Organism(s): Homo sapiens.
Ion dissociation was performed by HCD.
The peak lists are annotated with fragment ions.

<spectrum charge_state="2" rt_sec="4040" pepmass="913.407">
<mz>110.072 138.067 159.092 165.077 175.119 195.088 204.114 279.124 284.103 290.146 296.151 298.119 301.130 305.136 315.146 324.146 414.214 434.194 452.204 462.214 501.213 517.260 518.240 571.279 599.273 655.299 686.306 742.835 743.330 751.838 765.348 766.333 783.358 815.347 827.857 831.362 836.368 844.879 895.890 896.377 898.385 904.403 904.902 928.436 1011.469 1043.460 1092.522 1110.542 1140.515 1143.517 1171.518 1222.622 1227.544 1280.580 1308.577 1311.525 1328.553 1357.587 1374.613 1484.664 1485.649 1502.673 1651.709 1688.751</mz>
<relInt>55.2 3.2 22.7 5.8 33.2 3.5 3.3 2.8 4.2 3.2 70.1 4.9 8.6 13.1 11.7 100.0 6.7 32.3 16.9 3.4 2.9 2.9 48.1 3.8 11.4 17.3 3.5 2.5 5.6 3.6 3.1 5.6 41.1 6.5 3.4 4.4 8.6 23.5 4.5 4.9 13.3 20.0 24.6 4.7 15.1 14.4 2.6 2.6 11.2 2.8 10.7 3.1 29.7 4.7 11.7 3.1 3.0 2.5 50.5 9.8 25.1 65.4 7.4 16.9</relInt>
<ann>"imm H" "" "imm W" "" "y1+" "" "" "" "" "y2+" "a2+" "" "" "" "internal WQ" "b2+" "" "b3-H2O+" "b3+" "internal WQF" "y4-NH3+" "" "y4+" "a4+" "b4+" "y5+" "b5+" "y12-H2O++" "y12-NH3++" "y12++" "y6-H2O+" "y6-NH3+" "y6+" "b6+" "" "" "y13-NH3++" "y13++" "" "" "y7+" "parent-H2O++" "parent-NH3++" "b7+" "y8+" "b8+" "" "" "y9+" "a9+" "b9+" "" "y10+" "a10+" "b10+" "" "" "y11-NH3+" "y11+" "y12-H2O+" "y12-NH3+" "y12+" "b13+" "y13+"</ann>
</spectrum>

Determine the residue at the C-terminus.
Arginine (R)

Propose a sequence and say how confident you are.
HWQFSELDQHPMDR
Estimated probability: 0.99

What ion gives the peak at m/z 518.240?
m/z 518.240 is y4+: the last 4 residues (PMDR), charge 1+.